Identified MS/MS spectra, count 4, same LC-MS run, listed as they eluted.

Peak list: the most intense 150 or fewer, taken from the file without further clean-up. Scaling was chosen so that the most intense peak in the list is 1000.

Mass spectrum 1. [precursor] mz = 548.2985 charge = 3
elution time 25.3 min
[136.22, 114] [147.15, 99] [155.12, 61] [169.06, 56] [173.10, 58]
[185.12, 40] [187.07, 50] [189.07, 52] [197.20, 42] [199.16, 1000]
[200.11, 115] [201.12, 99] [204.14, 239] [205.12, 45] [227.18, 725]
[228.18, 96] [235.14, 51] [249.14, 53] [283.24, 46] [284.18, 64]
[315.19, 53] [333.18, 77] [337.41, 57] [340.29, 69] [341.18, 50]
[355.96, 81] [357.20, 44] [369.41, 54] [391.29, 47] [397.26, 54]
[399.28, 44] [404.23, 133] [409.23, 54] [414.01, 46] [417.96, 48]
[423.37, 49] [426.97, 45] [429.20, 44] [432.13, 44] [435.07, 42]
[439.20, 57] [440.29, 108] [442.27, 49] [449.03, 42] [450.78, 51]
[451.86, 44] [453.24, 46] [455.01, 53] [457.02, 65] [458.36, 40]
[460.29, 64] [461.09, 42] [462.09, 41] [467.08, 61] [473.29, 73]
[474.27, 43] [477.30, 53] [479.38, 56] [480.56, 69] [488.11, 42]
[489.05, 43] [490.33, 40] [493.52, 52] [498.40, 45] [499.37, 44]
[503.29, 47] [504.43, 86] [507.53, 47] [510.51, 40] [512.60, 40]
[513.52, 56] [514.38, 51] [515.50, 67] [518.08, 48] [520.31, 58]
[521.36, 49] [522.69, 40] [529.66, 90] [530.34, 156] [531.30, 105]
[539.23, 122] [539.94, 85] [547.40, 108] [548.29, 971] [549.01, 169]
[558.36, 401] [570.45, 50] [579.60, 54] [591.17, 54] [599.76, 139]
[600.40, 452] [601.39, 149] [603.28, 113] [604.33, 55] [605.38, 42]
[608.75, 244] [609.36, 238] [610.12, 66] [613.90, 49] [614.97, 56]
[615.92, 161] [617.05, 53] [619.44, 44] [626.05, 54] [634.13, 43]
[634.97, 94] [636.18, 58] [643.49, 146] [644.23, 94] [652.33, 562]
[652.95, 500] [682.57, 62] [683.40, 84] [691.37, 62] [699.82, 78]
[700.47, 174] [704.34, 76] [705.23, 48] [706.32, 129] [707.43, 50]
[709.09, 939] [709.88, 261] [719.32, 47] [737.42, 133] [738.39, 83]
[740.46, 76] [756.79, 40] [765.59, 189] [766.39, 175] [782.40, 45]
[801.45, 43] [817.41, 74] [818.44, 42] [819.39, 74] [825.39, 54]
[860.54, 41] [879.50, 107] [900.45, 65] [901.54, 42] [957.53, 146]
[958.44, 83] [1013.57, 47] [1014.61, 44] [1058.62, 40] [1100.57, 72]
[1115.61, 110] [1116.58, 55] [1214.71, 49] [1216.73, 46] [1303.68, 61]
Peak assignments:
- y1, 147.15
- y2, 204.14
- y3, 333.18
- y4, 404.23
- y5, 503.29
- y6, 600.40
- y7, 737.42
- y8, 900.45
- y8 2+, 450.78
- y9, 957.53
- y10, 1058.62
- y10 2+, 529.66
- y11, 1115.61
- y11 2+, 558.36
- y12 2+, 608.75
- y13, 1303.68
- y13 2+, 652.33
- y14 2+, 709.09
- y15 2+, 765.59
- b2, 227.18
- b3, 340.29
- y3-H2O, 315.19
- y13-H2O 2+, 643.49
- a2, 199.16
- imm(Y), 136.22
- y6 M+1, 601.39
- y7 M+1, 738.39
- y8 M+1, 901.54
- y9 M+1, 958.44
- y11 M+1, 1116.58
Candidate: ILLSTGTGYHPVAEGK (high)
PTMs: none
Bonds covered: 15 of 15
Order not fixed by the main ion series: none

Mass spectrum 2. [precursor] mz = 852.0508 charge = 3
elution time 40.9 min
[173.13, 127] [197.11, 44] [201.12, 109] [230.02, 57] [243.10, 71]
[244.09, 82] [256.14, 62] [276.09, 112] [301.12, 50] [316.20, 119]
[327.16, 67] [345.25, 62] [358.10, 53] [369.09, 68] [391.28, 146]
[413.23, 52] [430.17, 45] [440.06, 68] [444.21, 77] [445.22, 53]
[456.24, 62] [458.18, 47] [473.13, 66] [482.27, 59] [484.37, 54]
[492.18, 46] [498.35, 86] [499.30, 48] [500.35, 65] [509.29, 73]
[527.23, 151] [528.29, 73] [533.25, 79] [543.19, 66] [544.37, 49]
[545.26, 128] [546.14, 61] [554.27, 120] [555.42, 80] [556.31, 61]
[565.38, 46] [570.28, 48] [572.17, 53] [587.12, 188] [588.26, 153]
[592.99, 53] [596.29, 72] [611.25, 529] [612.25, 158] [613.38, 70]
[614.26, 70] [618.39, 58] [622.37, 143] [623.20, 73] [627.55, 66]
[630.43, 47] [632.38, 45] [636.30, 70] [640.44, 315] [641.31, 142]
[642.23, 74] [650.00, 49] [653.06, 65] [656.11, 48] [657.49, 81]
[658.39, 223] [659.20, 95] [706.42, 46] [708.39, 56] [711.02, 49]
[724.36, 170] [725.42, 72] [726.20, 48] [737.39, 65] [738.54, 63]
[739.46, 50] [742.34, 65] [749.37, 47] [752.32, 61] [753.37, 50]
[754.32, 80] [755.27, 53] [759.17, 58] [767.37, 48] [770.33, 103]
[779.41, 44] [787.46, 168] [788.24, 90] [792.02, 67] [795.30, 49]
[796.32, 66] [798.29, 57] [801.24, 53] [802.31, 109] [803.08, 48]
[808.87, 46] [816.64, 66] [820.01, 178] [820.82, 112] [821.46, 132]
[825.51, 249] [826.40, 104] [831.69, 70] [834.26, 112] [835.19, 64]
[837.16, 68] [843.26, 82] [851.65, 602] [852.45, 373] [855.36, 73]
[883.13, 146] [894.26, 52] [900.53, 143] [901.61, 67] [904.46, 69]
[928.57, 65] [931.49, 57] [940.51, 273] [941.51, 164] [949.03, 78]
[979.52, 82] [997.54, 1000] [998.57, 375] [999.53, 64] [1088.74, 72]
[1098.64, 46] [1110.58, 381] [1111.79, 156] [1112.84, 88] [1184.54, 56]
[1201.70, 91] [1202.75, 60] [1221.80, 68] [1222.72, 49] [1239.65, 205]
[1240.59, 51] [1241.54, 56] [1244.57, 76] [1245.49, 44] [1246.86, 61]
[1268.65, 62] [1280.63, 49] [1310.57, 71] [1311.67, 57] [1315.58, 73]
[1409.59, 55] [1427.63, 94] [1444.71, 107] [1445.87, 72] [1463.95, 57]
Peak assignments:
- y2, 276.09
- y3, 391.28
- y4, 554.27
- y5, 611.25
- y6, 724.36
- y7, 825.51
- y8, 940.51
- y9, 997.54
- y10, 1110.58
- y11, 1239.65
- y17 2+, 949.03
- b2, 201.12
- b3, 316.20
- b4, 444.21
- b5, 545.26
- b8, 900.53
- b11, 1244.57
- b12, 1315.58
- b13, 1444.71
- y6-H2O, 706.42
- y9-H2O, 979.52
- y16-H2O 2+, 883.13
- b5-H2O, 527.23
- b6-H2O, 640.44
- b13-NH3, 1427.63
- a2, 173.13
- b6 or b12 2+, 658.39
- y14 2+ or b14-H2O 2+, 770.33
- b5 M+1, 546.14
- y5 M+1, 612.25
- b6-H2O M+1, 641.31
- y6 M+1, 725.42
- y7 M+1, 826.40
- b8 M+1, 901.61
- y8 M+1, 941.51
- y9 M+1, 998.57
- y11 M+1, 1240.59
- b11 M+1, 1245.49
- b13 M+1, 1445.87
Candidate: SLDQTINQDNDAELGDTLGYDEK (high)
PTMs: none
Bonds covered: 17 of 22
Order not fixed by the main ion series: S1-L2, N7-Q8, D9-D11, E22-K23

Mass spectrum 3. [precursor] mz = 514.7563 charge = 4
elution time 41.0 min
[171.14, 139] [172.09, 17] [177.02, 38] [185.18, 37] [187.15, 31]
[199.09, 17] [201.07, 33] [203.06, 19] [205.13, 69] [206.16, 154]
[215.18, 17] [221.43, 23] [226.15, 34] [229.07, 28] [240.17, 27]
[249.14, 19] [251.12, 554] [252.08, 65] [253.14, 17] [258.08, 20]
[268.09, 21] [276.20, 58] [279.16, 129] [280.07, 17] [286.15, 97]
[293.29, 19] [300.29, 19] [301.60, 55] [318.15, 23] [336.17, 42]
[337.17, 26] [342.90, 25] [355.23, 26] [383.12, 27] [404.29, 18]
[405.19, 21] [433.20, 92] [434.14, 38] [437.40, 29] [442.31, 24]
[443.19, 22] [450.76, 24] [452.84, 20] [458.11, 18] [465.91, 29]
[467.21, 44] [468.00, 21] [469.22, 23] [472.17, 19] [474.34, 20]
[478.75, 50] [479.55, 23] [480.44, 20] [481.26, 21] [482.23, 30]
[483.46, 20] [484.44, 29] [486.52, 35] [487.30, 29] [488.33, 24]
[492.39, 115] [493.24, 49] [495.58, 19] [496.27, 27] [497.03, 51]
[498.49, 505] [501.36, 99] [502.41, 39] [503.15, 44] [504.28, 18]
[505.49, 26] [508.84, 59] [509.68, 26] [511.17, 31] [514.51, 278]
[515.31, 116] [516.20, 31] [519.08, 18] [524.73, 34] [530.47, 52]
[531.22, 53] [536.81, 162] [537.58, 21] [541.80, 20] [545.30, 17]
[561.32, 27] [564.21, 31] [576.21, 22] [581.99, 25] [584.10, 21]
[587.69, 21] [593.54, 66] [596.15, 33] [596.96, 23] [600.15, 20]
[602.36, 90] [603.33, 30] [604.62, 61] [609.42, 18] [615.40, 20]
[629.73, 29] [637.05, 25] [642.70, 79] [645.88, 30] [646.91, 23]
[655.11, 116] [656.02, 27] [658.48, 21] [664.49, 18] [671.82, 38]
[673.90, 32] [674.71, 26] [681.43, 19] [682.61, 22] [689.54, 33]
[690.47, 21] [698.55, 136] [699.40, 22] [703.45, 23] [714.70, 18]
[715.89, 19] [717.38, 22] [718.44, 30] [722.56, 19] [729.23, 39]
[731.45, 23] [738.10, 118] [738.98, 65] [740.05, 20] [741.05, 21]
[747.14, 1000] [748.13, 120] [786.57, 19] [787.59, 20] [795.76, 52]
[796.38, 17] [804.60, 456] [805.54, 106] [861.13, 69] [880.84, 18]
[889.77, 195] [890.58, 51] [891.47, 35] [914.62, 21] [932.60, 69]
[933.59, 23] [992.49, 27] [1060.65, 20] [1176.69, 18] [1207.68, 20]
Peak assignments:
- y2, 276.20
- y4, 501.36
- y5, 602.36
- y6, 717.38
- y8, 932.60
- y10, 1207.68
- y11 2+, 655.11
- y12 2+, 698.55
- y13 2+, 747.14
- y14 3+, 536.81
- y16 2+, 889.77
- b2, 279.16
- b3, 336.17
- b5, 564.21
- y13-H2O 2+, 738.10
- a2, 251.12
- y13 3+ or b9 2+, 498.49
- y14 2+ or y7, 804.60
- y4 M+1, 502.41
- y5 M+1, 603.33
- y8 M+1, 933.59
Candidate: MFGLDPSTFKQSDTPKEK (high)
PTMs: none
Bonds covered: 12 of 17
Order not fixed by the main ion series: M1-F2, F9-K10, Q11-S12, P15-K16, E17-K18

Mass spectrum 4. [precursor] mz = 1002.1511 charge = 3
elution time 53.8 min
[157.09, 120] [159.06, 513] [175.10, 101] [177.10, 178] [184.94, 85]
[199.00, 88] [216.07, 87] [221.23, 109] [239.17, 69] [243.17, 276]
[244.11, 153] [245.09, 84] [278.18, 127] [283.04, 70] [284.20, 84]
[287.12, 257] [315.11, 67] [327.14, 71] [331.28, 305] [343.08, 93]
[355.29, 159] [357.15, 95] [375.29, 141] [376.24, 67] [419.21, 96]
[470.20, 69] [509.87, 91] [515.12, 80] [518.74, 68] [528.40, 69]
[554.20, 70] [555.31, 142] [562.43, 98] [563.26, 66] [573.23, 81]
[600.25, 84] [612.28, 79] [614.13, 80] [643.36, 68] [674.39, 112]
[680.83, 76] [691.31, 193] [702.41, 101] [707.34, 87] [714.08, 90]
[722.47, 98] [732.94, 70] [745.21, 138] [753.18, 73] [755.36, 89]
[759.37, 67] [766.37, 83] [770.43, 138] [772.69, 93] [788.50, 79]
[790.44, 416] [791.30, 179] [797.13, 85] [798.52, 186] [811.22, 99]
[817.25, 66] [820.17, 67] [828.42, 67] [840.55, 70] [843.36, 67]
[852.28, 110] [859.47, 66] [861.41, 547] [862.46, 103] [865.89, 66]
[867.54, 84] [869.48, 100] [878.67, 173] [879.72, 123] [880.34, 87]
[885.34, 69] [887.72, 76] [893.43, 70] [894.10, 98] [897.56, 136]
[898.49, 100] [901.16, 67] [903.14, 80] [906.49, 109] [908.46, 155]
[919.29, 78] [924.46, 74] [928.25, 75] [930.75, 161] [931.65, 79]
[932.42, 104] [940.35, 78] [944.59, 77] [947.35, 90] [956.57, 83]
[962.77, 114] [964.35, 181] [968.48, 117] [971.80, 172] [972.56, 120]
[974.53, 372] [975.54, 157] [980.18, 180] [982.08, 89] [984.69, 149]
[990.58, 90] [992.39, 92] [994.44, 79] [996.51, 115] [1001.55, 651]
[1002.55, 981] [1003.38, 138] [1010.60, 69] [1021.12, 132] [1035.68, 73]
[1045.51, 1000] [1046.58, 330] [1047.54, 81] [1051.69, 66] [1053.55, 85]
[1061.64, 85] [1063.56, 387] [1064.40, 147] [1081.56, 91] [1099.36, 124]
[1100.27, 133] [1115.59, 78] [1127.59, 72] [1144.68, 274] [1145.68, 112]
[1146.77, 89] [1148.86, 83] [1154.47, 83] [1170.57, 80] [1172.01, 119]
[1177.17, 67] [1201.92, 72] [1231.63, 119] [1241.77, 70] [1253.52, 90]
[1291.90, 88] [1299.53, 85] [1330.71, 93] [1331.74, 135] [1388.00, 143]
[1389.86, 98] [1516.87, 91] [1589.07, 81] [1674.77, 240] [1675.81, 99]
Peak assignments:
- y2, 278.18
- y6, 691.31
- y7, 790.44
- y8, 861.41
- y9, 974.53
- y10, 1045.51
- y11, 1144.68
- y12, 1330.71
- y14, 1516.87
- y14 2+, 759.37
- y16 2+, 887.72
- y19 2+, 1021.12
- b4, 419.21
- b9, 964.35
- b12, 1231.63
- b16, 1674.77
- y8-H2O, 843.36
- y9-H2O, 956.57
- y11-NH3, 1127.59
- b8-H2O, 817.25
- a2, 157.09
- b10 or b20-H2O 2+, 1063.56
- imm(W), 159.06
- y7 M+1, 791.30
- y8 M+1, 862.46
- y9 M+1, 975.54
- y10 M+1, 1046.58
- y11 M+1, 1145.68
- b16 M+1, 1675.81
Candidate: IASFDDADEVPAWAEGWVALAVQEGVMK (high)
PTMs: none
Bonds covered: 12 of 27
Order not fixed by the main ion series: I1-F4, D5-E9, V10-A12, W13-A14, E15-G16, Q23-V26, M27-K28

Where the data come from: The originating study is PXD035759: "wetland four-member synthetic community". Conditions of this sample: organism: Ruminiclostridium cellulolyticum + Desulfovibrio vulgaris + Methanospirillum hungatei + Methanosaeta concilii; strain: H10 + Hildenborough + JF-1 + GP6; material: cells (quad-culture cell pellet); medium: modified VM medium with 10 g/L cellulose. Protein digestion was performed with trypsin. For these measurements the instrument was LTQ Orbitrap Elite and fragmentation was done by HCD. Fragment masses are of low resolution, good to about 0.5 m/z.